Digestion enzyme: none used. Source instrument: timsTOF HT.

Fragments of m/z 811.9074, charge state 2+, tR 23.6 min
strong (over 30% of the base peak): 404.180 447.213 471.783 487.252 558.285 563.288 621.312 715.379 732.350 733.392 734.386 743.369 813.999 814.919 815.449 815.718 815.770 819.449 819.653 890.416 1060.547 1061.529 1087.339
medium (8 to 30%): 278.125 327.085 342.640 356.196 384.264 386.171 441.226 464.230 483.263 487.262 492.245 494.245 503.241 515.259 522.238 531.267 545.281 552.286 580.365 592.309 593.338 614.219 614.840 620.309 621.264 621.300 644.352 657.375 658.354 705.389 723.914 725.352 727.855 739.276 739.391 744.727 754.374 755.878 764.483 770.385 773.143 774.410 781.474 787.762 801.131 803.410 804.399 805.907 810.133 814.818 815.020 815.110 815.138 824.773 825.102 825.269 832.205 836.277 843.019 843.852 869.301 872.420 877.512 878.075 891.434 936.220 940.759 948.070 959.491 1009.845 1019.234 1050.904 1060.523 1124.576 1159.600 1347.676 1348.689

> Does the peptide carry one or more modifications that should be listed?
No, there is none to report.

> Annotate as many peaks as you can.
{"y3 +QQE": 404.180, "y4 +V": 503.241, "y6 +TQ": 732.350, "y8 +GT": 890.416, "y10 +GI": 1060.523, "y11 +V": 1159.600, "b6": 563.288, "b7 +G": 620.309, "b8 +I": 733.392, "b14": 1347.676, "y3-H2O": 386.171, "y8-H2O": 872.420, "b6-H2O": 545.281, "b8-H2O": 715.379, "a7": 592.309, "a8": 705.389, "int QVQ": 356.196, "b14 iso1": 1348.689}

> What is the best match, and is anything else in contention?
AYASAVGIGTTQVQQE
Estimated confidence: 0.99
Lower-ranked matches: nothing close

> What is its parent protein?
MICOS complex subunit Mic60 (Immt, Q8CAQ8), residues 742 to 757.

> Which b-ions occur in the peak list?
b6, b7, b8 and b14.

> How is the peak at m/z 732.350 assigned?
You are looking at y6 at m/z 732.350, which corresponds to the last 6 residues (TQVQQE), charge 1+.